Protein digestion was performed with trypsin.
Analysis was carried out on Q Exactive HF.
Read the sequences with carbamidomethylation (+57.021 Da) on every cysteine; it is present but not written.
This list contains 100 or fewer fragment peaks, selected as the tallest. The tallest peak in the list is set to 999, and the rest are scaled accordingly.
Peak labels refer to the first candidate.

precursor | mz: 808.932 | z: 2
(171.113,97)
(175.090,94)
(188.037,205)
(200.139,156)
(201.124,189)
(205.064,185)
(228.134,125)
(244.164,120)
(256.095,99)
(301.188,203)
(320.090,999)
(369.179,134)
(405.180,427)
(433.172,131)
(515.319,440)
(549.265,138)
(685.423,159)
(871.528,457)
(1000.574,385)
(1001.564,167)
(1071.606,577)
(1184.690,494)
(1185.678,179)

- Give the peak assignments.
  244.164	y2 +PK
301.188	y3 +G
515.319	y5 +TL
685.423	y7 +AV
871.528	y9 +SV
1000.574	y10 +E
1071.606	y11 +A
1184.690	y12 +L
205.064	b2 +GM[Oxidation]
320.090	b3 +D
433.172	b4 +I
256.095	b3-64
369.179	b4-64
405.180	a4
171.113	VA internal
201.124	VT internal

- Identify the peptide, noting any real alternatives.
  GM[Oxidation]DILAESVAVTLGPK
How sure: firm

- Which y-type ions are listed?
  y2, y3, y5, y7, y9, y10, y11 and y12.

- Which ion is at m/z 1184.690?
  mz=1184.690; ion=y12; description=the last 12 residues (LAESVAVTLGPK), charge 1+

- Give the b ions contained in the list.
  b2, b3 and b4.

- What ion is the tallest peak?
  The peak at m/z 320.090 comes from b3, that is, the first 3 residues (GMD), charge 1+.